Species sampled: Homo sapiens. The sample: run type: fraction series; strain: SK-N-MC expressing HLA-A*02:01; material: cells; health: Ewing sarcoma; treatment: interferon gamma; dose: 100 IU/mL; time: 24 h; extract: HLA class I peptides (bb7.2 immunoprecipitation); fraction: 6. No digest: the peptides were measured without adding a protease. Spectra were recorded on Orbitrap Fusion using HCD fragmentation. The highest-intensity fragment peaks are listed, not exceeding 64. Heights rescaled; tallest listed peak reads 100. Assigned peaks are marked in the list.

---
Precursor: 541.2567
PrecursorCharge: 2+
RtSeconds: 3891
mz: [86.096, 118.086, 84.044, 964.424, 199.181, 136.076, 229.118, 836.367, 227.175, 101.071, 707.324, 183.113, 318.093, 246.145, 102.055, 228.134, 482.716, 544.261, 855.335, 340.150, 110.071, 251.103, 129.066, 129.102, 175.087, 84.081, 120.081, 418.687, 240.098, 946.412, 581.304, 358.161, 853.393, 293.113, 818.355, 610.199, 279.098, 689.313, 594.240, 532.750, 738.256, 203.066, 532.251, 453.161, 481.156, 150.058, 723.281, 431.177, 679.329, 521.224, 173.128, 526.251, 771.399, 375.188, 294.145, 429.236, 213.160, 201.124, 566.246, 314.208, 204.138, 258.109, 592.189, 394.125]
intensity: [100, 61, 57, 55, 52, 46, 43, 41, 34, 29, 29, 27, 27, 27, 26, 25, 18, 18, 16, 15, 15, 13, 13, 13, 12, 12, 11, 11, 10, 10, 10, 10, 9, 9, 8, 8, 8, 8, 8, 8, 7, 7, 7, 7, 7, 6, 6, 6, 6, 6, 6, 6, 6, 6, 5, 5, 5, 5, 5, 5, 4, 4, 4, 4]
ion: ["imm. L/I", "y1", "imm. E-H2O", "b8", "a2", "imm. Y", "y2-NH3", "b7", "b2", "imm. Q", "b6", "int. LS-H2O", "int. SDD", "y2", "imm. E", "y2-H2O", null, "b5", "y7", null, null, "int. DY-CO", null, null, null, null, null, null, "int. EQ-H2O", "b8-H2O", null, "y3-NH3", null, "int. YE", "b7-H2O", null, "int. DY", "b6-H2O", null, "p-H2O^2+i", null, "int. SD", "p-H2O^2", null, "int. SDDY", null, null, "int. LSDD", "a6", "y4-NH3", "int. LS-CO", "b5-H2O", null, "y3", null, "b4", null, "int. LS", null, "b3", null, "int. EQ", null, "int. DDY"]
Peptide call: LLSDDYEQV
Match probability: 99%
Molecular formula: C47H72N10O19
Calculated monoisotopic mass: 1080.4975 Da
Mass error: +1.2 ppm
Cleavages seen: 7 of 8
Protein: Integrator complex subunit 4 (INTS4, Q96HW7)
Location: 240-248